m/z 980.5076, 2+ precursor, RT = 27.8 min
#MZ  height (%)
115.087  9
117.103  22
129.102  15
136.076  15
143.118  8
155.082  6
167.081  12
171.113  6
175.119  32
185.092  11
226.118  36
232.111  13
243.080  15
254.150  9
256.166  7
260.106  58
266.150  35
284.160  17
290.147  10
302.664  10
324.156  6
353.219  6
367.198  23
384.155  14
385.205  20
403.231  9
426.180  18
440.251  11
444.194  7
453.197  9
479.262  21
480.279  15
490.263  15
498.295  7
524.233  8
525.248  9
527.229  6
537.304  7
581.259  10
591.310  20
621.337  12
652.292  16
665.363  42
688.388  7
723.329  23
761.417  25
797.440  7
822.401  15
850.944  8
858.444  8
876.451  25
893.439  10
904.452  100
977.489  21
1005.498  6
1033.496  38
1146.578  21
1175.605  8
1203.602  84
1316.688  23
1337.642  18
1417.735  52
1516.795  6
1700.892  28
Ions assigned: 143.118: int LG-CO; 155.082: int PG; 167.081: int PS-H2O; 171.113: int LG; 175.119: y1; 185.092: int PS; 232.111: a2; 260.106: b2; 266.150: int PSV-H2O; 284.160: int PSV; 403.231: y3; 426.180: b4-H2O; 444.194: b4; 498.295: int PSVTL; 525.248: b5-H2O; 621.337: y5; 850.944: y16²⁺; 904.452: y8; 1033.496: y9; 1146.578: y10; 1203.602: y11; 1316.688: y12; 1417.735: y13; 1516.795: y14; 1700.892: y16
Likeliest peptide: VC[+57.0215]PSVTLGLEPGEAFT[+27.9949]VR (prob. 85%)
Precursor error: +12.0 ppm
Intensity explained: 52%
Species: Brachypodium distachyon
Residues the ladder does not order: V1-C2, P3-S4, P11-E13, A14-F15, T16-V17

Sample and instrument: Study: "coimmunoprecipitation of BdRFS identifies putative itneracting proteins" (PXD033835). Organism(s): Brachypodium distachyon. The sample: material: leaf; health: healthy; extract: co-immunoprecipitation eluate, in-gel trypsin digest. Proteolysis: trypsin. Instrument and fragmentation method: Q Exactive HF, HCD.